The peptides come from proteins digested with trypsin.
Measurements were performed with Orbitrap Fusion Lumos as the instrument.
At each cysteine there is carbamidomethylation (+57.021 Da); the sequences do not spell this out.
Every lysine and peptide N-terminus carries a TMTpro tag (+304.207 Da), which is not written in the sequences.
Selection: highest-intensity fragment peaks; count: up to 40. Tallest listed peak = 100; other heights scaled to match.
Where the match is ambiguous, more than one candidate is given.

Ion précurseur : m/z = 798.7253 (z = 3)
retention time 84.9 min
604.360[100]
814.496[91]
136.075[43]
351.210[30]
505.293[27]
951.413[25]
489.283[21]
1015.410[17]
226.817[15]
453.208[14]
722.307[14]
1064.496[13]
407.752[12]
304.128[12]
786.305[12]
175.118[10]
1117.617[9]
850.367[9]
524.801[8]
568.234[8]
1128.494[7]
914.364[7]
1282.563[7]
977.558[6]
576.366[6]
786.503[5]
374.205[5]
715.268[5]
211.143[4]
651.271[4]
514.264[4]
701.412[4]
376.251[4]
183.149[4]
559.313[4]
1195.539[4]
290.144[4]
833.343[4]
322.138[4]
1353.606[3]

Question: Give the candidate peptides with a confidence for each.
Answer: AEVPLYASMLTQAM[Oxidation]DYDR (secure)

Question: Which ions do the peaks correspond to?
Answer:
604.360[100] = b3
814.496[91] = b5
136.075[43] = immonium Y
351.210[30] = ?
505.293[27] = b2
951.413[25] = y8-CH4SO
489.283[21] = ?
1015.410[17] = y8
226.817[15] = ?
453.208[14] = y3
722.307[14] = y6-CH4SO
1064.496[13] = y9-CH4SO
407.752[12] = ?
304.128[12] = internal YAS-H2O
786.305[12] = y6
175.118[10] = y1
1117.617[9] = b8-H2O
850.367[9] = y7-CH4SO
524.801[8] = ?
568.234[8] = y4
1128.494[7] = y9
914.364[7] = y7
1282.563[7] = y11-CH4SO
977.558[6] = b6
576.366[6] = a3
786.503[5] = a5
374.205[5] = internal PLY
715.268[5] = y5
211.143[4] = internal PL
651.271[4] = y5-CH4SO
514.264[4] = ?
701.412[4] = b4
376.251[4] = b1
183.149[4] = internal PL-CO
559.313[4] = ?
1195.539[4] = y10-CH4SO
290.144[4] = y2
833.343[4] = ?
322.138[4] = internal YAS
1353.606[3] = y12-CH4SO

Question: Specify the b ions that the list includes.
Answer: b1, b2, b3, b4, b5 and b6.